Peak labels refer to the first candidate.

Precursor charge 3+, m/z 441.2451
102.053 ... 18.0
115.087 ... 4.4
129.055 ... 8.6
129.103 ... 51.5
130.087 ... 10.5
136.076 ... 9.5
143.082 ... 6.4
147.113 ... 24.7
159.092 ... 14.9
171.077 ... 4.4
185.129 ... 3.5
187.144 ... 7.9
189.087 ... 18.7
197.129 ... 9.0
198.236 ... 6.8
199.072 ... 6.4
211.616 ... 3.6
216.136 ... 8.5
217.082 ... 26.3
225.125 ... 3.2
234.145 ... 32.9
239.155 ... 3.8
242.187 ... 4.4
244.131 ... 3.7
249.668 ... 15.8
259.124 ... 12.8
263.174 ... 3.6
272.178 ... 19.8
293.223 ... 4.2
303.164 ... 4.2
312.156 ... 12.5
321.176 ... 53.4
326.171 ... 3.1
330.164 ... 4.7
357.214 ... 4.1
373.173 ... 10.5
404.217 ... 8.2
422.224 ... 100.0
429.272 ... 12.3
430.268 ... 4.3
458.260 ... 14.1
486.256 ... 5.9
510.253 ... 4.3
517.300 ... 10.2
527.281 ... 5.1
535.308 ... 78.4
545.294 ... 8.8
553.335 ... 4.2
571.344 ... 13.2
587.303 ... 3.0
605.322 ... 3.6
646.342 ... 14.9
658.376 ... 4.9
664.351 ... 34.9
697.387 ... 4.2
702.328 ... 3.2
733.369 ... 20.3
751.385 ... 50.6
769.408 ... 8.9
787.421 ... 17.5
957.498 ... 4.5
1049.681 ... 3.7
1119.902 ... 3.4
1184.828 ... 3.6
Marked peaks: 147.11 (y(1) +K); 234.15 (y(2) +S); 321.18 (y(3) +S); 422.22 (y(4) +T); 211.62 (y(4) 2+); 535.31 (y(5) +L); 664.35 (y(6) +E); 751.39 (y(7) +S); 242.19 (b(2) +LK); 357.21 (b(3) +D); 458.26 (b(4) +T); 571.34 (b(5) +L); 658.38 (b(6) +S); 787.42 (b(7) +E); 129.10 (y(1)-H2O); 130.09 (y(1)-NH3); 216.14 (y(2)-H2O); 303.16 (y(3)-H2O); 404.22 (y(4)-H2O); 517.30 (y(5)-H2O); 646.34 (y(6)-H2O); 733.37 (y(7)-H2O); 553.34 (b(5)-H2O); 769.41 (b(7)-H2O); 430.27 (a(4)); 171.08 (int TS-H2O); 189.09 (int TS); 199.07 (int DT-H2O); 217.08 (int DT); 244.13 (int KD); 312.16 (int DTL-H2O); 330.16 (int DTL)
Rank 1: LKDTLSELTSSK
Certainty: very high
Modifications: none
Monoisotopic mass: 1320.7137 Da
Error: -0.1 ppm
Matched intensity: 74%
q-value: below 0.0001
From protein: Uncharacterized protein (SMACR_00612, A0A8S8ZL82)
Organism: Sordaria macrospora
Neutral mass: 1320.713 Da
Residues whose order the peaks leave open: L1-K2

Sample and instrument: The sample originates from Sordaria macrospora. Experimental condition: strain: R19027 (wild type); genotype: wild type; genome: PRJNA391581; material: mycelium; time: 7 days; medium: BMM liquid medium; method: trypsin digestion, pH 8. Digest: trypsin.